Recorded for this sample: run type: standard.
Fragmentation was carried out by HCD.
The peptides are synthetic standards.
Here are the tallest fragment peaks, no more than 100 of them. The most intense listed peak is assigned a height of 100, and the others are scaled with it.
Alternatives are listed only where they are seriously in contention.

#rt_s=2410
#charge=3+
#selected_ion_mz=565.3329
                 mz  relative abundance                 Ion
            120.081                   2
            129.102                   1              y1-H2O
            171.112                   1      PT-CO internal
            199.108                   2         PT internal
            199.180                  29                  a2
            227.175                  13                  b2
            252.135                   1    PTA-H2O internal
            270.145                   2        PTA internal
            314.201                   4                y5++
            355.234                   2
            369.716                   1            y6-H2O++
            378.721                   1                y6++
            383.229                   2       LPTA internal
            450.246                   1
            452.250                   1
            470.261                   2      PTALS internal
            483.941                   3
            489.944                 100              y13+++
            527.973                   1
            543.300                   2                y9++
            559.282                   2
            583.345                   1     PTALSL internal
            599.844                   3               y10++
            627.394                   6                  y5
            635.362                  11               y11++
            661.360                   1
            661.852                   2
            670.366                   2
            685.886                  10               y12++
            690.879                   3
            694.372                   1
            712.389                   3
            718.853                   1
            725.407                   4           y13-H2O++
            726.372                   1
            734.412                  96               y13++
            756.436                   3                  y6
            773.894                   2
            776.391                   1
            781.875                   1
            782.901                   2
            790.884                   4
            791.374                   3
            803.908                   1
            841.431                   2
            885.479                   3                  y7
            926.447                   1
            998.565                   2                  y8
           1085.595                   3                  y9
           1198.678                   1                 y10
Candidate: LLPTALSLEEPNIRK
Match confidence: near certain, 99%
Modifications: none
Precursor mass error: -0.3 ppm
Observed mass: 1692.977 Da
Stretches of unproven order: P11-K15